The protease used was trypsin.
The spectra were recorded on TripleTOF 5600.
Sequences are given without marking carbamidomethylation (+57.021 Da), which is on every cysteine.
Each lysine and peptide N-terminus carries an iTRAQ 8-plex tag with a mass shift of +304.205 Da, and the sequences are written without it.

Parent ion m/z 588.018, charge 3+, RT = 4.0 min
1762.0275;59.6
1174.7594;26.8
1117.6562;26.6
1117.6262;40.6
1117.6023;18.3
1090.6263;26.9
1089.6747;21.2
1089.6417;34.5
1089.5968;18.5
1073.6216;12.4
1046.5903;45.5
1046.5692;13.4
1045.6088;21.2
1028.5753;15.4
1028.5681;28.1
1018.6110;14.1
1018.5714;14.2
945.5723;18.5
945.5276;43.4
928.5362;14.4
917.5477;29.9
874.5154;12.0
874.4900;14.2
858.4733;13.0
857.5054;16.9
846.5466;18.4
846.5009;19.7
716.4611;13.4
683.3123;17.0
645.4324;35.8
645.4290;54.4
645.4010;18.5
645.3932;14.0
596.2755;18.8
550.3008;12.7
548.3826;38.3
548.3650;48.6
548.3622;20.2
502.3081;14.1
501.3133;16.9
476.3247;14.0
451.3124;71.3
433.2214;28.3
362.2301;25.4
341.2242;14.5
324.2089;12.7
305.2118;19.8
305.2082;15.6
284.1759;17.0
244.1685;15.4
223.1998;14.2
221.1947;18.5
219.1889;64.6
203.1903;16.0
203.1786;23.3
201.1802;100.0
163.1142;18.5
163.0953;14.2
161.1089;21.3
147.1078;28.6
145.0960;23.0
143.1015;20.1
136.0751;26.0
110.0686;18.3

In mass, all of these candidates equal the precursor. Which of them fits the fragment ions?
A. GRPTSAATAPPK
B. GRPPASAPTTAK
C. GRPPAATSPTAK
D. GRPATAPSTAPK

It is A, GRPTSAATAPPK. b and y ions matched to peaks: 9 for A, 2 for B, 2 for C and 3 for D.

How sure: secure
Peaks accounted for:
451.31	y1
548.37	y2
645.43	y3
716.46	y4
362.23	b1
874.52	b6
945.53	b7
1046.59	b8
1117.63	b9
501.31	b2-NH3
1028.58	b8-H2O
550.30	b9-H2O++
917.55	a7
305.21	tag ion